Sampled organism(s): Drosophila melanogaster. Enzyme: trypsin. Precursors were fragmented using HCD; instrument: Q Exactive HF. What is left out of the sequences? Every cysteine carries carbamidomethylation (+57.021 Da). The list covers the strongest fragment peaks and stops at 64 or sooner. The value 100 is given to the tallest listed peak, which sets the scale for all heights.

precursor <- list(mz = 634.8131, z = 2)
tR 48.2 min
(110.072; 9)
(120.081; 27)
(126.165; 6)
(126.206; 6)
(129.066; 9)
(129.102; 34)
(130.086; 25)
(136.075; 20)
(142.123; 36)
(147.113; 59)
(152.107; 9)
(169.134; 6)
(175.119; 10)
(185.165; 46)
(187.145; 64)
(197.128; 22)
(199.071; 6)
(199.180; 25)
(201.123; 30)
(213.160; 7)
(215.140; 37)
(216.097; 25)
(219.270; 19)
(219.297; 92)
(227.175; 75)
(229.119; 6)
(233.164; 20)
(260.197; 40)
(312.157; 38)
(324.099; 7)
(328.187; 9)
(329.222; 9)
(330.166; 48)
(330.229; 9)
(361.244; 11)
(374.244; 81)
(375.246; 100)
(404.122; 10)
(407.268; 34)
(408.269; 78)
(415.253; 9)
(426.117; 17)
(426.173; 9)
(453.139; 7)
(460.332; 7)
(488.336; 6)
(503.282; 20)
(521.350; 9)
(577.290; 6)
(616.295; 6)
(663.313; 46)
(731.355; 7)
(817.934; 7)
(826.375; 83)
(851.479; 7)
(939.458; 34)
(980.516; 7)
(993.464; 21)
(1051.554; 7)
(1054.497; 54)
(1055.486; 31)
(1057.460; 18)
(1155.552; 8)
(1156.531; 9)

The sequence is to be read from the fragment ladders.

Taking the precursor at m/z 634.8131 with its charge of 2+, we get a neutral mass of 1267.612 Da.

The y series goes from the C-terminus, and its starting value is water plus a proton (19.018):
y1 147.113: +128.095 = K
y2 260.197: +113.084 = L/I
y3 374.244: +114.047 = N
y4 503.282: +129.038 = E
y5 663.313: +160.031 = C(+57.02)
y6 826.375: +163.062 = Y
y7 939.458: +113.083 = L/I
y8 1054.497: +115.039 = D
y9 1155.552: +101.055 = T
The gap from the last y ion to the whole peptide (MH+) is 113.07, which corresponds to L/I

From the N-terminus, the b series, with one proton (1.007) as its origin:
b2 215.140: +214.133 = a gap that fits L/I + T (order open)
b3 330.166: +115.026 = D

With a calculated mass of 1267.612 Da, LTDIYCENLK is the matched peptide. The ladders do not distinguish L from I.

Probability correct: 0.99
Fragment matches:
y1 147.113
y2 260.197
y3 374.244
y4 503.282
y5 663.313
y6 826.375
y7 939.458
y8 1054.497
y9 1155.552
b2 215.140
b3 330.166
y1-H2O 129.102
y1-NH3 130.086
b2-H2O 197.128
b3-H2O 312.157
a2 187.145
internal DI-CO 201.123
internal DI 229.119
internal YC 324.099
internal CEN 404.122
Y immonium 136.075